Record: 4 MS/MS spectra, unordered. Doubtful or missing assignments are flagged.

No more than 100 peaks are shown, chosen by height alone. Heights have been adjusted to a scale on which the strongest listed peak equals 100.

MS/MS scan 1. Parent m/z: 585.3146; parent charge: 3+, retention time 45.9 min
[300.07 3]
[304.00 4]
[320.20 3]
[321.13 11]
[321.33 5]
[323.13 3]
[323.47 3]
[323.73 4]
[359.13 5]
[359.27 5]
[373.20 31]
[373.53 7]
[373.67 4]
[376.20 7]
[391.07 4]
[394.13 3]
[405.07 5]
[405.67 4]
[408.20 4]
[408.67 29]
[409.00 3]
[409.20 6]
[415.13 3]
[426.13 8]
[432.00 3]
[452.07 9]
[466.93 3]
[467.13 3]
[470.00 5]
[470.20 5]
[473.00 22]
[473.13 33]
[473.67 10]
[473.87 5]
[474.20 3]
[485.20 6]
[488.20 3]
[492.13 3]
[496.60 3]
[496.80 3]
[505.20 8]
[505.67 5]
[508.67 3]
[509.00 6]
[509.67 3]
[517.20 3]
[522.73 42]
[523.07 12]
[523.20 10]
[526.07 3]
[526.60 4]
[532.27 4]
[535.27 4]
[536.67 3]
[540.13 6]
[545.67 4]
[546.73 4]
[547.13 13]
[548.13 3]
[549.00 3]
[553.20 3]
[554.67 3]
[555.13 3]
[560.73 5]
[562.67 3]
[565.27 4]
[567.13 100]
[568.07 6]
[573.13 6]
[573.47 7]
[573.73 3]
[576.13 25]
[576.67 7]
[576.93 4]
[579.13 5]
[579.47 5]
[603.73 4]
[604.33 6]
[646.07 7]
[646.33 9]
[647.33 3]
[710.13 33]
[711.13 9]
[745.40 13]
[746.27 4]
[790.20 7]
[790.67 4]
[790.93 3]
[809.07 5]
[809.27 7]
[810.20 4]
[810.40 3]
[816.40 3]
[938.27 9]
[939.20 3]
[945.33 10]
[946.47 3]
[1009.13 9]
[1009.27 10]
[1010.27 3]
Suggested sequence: (tmtpro)-K(glut)VVAEVYDQER
Assignment confidence: strong
Other possibilities: none
Precursor error: +0.1 ppm; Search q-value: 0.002
Matched peaks:
522.73	b6^2
710.13	y5
473.13	b5^2
373.20	b3^2
408.67	b4^2
547.13	y4 or b1
745.40	b3
1009.27	y8
945.33	b5
938.27	y7
711.13	y5 iso1
646.33	b2
809.27	y6
810.20	y6 iso1
304.00	y2
746.27	b3 iso1
816.40	b4
1010.27	y8 iso1
946.47	b5 iso1
939.20	y7 iso1
432.00	y3
647.33	b2 iso1

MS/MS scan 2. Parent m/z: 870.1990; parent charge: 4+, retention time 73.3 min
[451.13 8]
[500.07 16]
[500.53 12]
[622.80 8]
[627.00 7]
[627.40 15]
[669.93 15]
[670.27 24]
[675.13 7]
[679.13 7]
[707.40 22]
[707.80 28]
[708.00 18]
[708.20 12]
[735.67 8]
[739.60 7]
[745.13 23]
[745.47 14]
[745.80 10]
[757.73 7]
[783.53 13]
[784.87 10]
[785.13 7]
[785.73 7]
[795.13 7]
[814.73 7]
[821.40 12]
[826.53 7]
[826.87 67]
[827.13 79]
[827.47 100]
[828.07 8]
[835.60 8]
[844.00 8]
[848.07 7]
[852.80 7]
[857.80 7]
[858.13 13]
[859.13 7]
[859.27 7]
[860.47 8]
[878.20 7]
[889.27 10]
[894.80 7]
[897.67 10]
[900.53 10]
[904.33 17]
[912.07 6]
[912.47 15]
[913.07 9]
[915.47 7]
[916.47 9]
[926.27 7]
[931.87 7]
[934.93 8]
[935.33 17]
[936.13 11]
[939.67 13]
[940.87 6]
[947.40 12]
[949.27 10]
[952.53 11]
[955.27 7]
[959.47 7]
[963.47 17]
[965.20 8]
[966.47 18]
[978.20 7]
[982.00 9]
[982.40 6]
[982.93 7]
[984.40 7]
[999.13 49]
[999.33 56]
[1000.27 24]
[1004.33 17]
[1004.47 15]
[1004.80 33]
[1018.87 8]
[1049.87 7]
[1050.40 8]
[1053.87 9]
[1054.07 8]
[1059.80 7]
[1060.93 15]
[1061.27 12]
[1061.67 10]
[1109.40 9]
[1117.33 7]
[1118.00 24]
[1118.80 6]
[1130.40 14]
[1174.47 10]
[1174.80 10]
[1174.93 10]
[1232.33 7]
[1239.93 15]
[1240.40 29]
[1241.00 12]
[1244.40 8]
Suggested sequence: (tmtpro)-FNK(tmtpro)EQQNAFYEILNMPNLNEEQR
Assignment confidence: strong
Other possibilities: none
Precursor error: +0.7 ppm; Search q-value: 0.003; Termini: one end was not made by the enzyme
Matched peaks:
999.33	y8
1004.80	b11^2
1240.40	b15^2 or y20^2
1118.00	b13^2
1000.27	y8 iso1
1130.40	y9
1061.27	b12^2
1174.93	b14^2

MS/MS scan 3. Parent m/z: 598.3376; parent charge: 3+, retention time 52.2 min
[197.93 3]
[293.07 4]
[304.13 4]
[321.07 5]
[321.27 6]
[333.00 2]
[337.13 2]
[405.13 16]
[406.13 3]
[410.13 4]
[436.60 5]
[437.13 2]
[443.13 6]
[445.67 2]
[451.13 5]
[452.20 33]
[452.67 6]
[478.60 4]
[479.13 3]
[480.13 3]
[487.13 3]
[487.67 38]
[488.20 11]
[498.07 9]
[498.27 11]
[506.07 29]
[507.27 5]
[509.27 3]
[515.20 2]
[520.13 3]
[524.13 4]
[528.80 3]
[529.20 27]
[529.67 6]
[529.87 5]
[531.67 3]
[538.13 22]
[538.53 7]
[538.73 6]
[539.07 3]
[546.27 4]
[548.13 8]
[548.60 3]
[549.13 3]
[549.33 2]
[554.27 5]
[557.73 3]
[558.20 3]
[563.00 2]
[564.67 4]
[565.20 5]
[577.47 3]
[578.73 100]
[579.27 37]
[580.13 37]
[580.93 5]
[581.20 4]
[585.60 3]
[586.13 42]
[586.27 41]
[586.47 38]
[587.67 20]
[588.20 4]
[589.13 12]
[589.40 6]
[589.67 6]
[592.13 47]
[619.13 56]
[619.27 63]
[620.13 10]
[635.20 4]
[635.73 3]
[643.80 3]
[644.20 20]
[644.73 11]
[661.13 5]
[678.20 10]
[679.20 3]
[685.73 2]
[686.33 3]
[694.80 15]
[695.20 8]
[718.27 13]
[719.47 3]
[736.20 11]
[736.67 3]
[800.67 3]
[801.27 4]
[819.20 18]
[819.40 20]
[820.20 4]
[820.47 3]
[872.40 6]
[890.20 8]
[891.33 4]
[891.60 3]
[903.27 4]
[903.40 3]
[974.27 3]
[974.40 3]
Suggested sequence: (tmtpro)-LQDK(glut)ATVLTTER
Assignment confidence: strong
Other possibilities: none
Precursor error: +0.4 ppm; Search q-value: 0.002
Matched peaks:
578.73	b7-18^2
619.27	y5
592.13	precursor-18^3
487.67	b5^2
452.20	b4^2
506.07	y4
529.20	b2-17 or b6-18^2
538.13	b6^2
819.40	y7
405.13	y3
694.80	b9^2
718.27	y6
736.20	b10-18^2
644.73	b8^2
620.13	y5 iso1
890.20	y8
546.27	b2
304.13	y2
891.33	y8 iso1
903.40	b4
406.13	y3 iso1
974.40	b5
719.47	y6 iso1

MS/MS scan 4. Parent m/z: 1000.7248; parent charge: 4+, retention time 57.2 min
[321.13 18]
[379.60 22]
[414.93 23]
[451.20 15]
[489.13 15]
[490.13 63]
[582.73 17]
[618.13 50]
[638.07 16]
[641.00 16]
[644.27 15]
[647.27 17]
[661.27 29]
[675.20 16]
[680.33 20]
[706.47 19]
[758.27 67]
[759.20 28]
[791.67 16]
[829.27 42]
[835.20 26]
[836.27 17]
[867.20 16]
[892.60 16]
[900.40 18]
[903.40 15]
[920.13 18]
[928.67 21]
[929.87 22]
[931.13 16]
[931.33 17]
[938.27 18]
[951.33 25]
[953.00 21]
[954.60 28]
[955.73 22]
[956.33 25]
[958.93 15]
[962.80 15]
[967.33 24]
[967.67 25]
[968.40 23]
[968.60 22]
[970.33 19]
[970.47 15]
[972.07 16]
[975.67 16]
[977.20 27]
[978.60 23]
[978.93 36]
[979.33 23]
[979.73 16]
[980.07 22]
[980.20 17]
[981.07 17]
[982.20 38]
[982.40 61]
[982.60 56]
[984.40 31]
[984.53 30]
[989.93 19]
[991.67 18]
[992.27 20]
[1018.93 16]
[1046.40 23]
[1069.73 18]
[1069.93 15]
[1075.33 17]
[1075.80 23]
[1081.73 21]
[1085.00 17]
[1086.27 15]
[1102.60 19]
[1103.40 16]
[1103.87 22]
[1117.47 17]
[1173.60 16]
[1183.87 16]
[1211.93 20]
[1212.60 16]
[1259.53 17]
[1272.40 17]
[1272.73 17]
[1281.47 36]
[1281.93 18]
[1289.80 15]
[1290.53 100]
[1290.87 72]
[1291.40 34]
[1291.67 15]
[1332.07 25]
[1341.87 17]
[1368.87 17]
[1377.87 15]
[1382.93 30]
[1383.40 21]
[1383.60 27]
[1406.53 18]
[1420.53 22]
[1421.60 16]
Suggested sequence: (tmtpro)-GQPGNAYDGAGQPSAAYLSMSQGAVAN(deam)ANSTPPPYER
Assignment confidence: very weak
Other possibilities: (tmtpro)-GQPGNAYDGAGQPSAAYLSMSQGAVANAN(deam)STPPPYER (very weak); (tmtpro)-GQPGNAYDGAGQPSAAYLSMSQ(deam)GAVANANSTPPPYER (very weak); (tmtpro)-GQPGNAYDGAGQ(deam)PSAAYLSMSQGAVANANSTPPPYER (very weak)
The fragments leave the site open.
Matched peaks, assuming the first:
1290.53	y25^2
758.27	y6 or b5
490.13	b2
618.13	b10^2
829.27	b6
1281.47	y25-18^2
1382.93	y27^2
661.27	y5
1046.40	y20^2 or b19-18^2
379.60	y6^2 or b5^2
1420.53	b12
1421.60	b12 iso1
644.27	b4

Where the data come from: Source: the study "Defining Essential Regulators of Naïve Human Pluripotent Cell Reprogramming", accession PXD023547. Sample organism: Homo sapiens. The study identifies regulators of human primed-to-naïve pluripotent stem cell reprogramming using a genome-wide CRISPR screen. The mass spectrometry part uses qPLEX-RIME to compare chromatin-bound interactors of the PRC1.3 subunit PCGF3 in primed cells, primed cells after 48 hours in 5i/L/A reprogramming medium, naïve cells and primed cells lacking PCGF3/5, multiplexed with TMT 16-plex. Conditions of this sample: material: pluripotent stem cell chromatin; extract: anti-PCGF3+5 chromatin immunoprecipitation (RIME). Proteolysis was carried out with trypsin. The instrument was Orbitrap Fusion Lumos, and the fragmentation method was CID. Expect fragment mass errors of up to 0.5 m/z.